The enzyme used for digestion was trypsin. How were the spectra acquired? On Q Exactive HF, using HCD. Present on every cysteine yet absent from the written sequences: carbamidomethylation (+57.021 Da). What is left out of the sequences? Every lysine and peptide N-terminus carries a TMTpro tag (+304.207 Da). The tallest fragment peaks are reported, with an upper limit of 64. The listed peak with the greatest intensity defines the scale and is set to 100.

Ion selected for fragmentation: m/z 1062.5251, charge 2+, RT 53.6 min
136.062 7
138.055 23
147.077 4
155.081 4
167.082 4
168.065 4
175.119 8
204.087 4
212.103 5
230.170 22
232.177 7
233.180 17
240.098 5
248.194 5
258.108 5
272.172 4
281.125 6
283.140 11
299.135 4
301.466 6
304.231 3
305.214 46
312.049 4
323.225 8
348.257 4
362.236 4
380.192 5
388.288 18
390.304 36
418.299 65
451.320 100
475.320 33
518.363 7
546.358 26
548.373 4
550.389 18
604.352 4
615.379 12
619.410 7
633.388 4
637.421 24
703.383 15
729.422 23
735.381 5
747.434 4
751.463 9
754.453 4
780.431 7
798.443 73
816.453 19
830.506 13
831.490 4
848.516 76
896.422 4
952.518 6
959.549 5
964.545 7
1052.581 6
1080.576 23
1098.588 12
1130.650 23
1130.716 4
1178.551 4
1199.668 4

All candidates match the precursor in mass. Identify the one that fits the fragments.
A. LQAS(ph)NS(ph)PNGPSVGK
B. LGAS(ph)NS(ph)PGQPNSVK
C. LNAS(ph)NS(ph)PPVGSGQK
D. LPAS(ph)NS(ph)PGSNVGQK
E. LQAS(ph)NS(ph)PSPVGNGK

Selected: B, LGAS(ph)NS(ph)PGQPNSVK.

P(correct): 0.99
Ions assigned: 451.320 y1 | 550.389 y2 | 637.421 y3 | 751.463 y4 | 848.516 y5 | 1130.650 y8 | 418.299 b1 | 475.320 b2 | 546.358 b3 | 619.410 y3-H2O | 830.506 y5-H2O | 831.490 y5-NH3 | 959.549 y6-NH3 | 1199.668 y9-H3PO4 | 615.379 b4-H3PO4 | 729.422 b5-H3PO4 | 896.422 b6-H3PO4 | 1178.551 b9-H3PO4 | 390.304 a1 | 518.363 a3 | 155.081 int(PG) | 212.103 int(PN) | 281.125 int(PNS-H2O) | 283.140 int(PGQ) | 299.135 int(PNS) | 380.192 int(PGQP) | 305.214 whole tag